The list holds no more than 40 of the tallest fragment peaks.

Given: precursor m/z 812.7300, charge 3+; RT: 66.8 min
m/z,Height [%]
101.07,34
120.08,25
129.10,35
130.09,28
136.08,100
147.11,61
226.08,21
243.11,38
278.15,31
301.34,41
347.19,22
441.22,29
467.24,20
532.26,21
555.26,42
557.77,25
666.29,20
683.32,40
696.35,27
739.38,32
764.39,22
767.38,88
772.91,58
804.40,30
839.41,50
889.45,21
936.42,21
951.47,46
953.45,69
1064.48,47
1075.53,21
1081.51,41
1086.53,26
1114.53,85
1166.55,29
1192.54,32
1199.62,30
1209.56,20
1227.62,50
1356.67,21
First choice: FYRTQAPSYLQQNGVQNYMK - 99%
Calculated mass: 2435.1692 Da; Share of listed intensity explained: 80%; Protein match: Cullin-5 (Cul5, Q9D5V5); Taxon: Mus musculus; Measured neutral mass: 2435.168 Da; Order not fixed by the main ion series: F1-R3, T4-Q5, P7-S8, G14-V15
Assignments: Imm-Y (136.08), b6 (767.38), b9 (1114.53), y8 (953.45), y1 (147.11), y7 (839.41), b10 (1227.62), y9-NH3 (1064.48), b8 (951.47), y4 (555.26), y9 (1081.51), y5 (683.32), int QN (243.11), y1-H2O (129.10), Imm-Q (101.07), a6 (739.38), y10-NH3 (1192.54), y2 (278.15), a10 (1199.62), y3 (441.22), y1-NH3 (130.09), b5 (696.35), a9 (1086.53), Imm-F (120.08), b9++ (557.77), y8-NH3 (936.42), y10 (1209.56), y5-NH3 (666.29), b3 (467.24)

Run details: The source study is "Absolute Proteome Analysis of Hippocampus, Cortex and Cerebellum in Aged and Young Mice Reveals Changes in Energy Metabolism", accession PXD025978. In terms of species, the sample is from Mus musculus. Sample conditions: strain: C57BL/10J; extract: SDS lysate, MED FASP LysC and trypsin digest. The digestion used trypsin. Spectra from Q Exactive HF, fragmentation method HCD.